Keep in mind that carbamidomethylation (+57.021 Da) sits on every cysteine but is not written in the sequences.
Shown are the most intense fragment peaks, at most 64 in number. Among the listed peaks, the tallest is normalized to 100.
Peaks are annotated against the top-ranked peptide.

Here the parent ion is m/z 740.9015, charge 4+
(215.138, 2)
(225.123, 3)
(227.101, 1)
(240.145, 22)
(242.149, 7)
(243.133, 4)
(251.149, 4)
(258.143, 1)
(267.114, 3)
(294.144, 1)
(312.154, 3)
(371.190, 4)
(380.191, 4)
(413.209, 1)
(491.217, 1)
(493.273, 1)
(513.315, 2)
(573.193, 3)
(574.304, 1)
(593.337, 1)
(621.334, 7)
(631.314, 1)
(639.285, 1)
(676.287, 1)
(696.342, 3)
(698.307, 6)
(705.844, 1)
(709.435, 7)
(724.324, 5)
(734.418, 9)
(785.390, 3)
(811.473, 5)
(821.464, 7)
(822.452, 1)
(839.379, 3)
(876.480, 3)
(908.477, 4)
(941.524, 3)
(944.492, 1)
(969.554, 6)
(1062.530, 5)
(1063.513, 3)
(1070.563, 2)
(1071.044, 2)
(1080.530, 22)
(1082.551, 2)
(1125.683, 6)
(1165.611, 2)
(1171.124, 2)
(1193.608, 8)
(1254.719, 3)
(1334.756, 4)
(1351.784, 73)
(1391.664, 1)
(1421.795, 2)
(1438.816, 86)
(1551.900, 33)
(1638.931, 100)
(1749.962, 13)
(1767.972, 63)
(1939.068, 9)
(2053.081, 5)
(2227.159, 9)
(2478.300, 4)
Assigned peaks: 513.315 is y4 | 709.435 is y6 +PV | 1125.683 is y9 +FLR | 1254.719 is y10 +E | 1351.784 is y11 +P | 1438.816 is y12 +S | 1551.900 is y13 +L | 1638.931 is y14 +S | 1767.972 is y15 +E | 969.554 is y17++ +GL | 2053.081 is y18 +N(+0.98) | 1070.563 is y19++ +S | 2227.159 is y20 +S | 242.149 is b2 +LQ | 371.190 is b3 +E | 621.334 is b5 +LH | 734.418 is b6 +L | 821.464 is b7 +S | 908.477 is b8 +S | 1080.530 is b10 +N(+0.98)G | 1193.608 is b11 +L | 1334.756 is y11-NH3 | 1421.795 is y12-NH3 | 1749.962 is y15-H2O | 225.123 is b2-NH3 | 1062.530 is b10-H2O | 1063.513 is b10-NH3 | 1391.664 is b13-H2O | 696.342 is b13-H2O++ | 593.337 is a5 | 215.138 is int EL-CO | 227.101 is int PE | 243.133 is int EL | 251.149 is int LH | 380.191 is int ELH | 493.273 is int ELHL
Candidate peptides:
- LQELHLSSN(+0.98)GLESLSPEFLRPVPQLR [98%]
Molecular formula: C132H214N36O41
Precursor error: +0.1 ppm
Share of listed intensity explained: 85%
Backbone bonds with an ion: 17 of 25
Protein's organism: Homo sapiens
Observed mass: 2959.577 Da
Order not fixed by the main ion series: L1-Q2, L4-H5, F18-R20, P21-V22, P23-R26

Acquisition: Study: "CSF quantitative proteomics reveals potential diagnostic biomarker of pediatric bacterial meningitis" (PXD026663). Material from Homo sapiens was analysed. Conditions of this sample: material: cerebrospinal fluid. Proteolysis was carried out with trypsin. Spectra were acquired on Q Exactive. Fragments with a clear isotope pattern were recalculated as singly charged ions.